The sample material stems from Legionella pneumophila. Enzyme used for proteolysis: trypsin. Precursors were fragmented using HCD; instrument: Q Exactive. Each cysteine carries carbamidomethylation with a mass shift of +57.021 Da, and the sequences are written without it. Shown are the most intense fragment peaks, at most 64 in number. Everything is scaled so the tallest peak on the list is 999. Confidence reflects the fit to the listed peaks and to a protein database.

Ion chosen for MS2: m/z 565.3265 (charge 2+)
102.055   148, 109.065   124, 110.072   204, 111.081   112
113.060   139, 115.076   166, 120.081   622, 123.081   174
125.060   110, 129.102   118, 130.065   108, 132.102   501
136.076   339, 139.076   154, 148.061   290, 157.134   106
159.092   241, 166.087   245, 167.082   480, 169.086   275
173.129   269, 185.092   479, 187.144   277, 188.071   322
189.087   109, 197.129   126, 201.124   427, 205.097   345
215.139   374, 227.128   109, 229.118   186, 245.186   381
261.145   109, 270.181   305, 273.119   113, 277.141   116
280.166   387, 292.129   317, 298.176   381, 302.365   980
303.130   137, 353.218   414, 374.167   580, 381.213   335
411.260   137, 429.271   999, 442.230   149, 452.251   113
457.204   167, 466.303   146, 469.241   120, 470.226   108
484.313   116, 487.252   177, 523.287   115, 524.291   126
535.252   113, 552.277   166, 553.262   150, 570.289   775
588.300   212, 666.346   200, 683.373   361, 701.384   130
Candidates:
1. TSNAITIPSIL: 99%
PTMs: none | Formula: C50H88N12O17 | Monoisotopic mass: 1128.6390 Da | Mass error: -0.5 ppm | Bonds covered: 8 of 10 | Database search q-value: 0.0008
Peak labels:
132.102	y1
189.087	b2
245.186	y2
273.119	internal SNA
280.166	internal IPS-H2O
298.176	internal IPS
303.130	b3
374.167	b4
411.260	y4-H2O
429.271	y4
469.241	b5-H2O
470.226	b5-NH3
487.252	b5
570.289	b6-H2O
588.300	b6
683.373	b7-H2O
701.384	b7